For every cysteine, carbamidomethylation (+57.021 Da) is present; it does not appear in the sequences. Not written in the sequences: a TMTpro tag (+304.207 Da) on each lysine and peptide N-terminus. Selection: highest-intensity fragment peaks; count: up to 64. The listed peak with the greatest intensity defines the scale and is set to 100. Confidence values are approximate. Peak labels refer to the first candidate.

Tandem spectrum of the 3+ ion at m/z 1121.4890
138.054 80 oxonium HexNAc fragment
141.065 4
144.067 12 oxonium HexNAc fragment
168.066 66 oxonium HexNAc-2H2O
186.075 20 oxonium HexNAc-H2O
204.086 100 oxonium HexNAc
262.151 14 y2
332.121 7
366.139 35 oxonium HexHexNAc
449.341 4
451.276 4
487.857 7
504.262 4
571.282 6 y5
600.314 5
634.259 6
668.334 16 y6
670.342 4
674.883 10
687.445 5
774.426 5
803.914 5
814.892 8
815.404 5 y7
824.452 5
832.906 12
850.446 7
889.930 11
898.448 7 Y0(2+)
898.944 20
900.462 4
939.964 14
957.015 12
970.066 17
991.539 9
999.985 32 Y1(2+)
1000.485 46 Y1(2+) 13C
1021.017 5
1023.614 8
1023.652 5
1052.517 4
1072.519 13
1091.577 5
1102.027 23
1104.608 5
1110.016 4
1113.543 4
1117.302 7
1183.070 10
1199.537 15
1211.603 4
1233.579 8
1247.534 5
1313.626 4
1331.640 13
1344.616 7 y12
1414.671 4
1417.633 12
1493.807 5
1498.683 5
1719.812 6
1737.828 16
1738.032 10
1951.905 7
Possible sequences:
1) FENQTGFPPPDSR plus an N-glycan near 1566 Da; its composition is open, taking the precursor as the M+1 isotope peak (prob. 0.90)

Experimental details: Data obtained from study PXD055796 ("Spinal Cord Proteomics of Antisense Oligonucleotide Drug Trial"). The sample under study is from Homo sapiens. The sample: run type: fraction series; material: spinal cord tissue; extract: high-pH reversed-phase peptide fraction; fraction: 55. Protease: trypsin. MS instrument: Orbitrap Astral | fragmentation: HCD.